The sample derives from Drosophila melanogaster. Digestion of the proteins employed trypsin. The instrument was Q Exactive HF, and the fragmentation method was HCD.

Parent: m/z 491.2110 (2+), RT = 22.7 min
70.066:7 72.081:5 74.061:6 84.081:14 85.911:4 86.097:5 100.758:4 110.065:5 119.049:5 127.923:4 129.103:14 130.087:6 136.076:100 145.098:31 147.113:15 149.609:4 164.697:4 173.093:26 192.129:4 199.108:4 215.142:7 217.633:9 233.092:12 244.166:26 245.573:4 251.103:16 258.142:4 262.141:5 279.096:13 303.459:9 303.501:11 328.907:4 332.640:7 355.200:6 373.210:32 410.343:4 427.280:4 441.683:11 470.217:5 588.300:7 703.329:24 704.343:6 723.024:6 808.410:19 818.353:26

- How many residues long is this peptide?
  8 residues long.

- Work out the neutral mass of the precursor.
  980.407 Da [(m/z − 1.00728) × 2].

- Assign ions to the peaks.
  147.11  y1
373.21  y3
588.30  y5
703.33  y6
818.35  y7
279.10  b2
129.10  y1-H2O
130.09  y1-NH3
258.14  y2-H2O
355.20  y3-H2O
251.10  a2
70.07  imm P
74.06  imm T
84.08  imm K-NH3
136.08  imm Y

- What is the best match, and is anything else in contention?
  {"YDDTNPEK": "99%"}

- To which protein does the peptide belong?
  Probable glutamine--tRNA ligase (GlnRS, Q9Y105), residues 305 to 312.

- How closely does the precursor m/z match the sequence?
  The expected m/z is 491.2116, making the error -1.3 ppm.

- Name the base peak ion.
  For m/z 136.076, the assignment is imm Y: the immonium ion of tyrosine.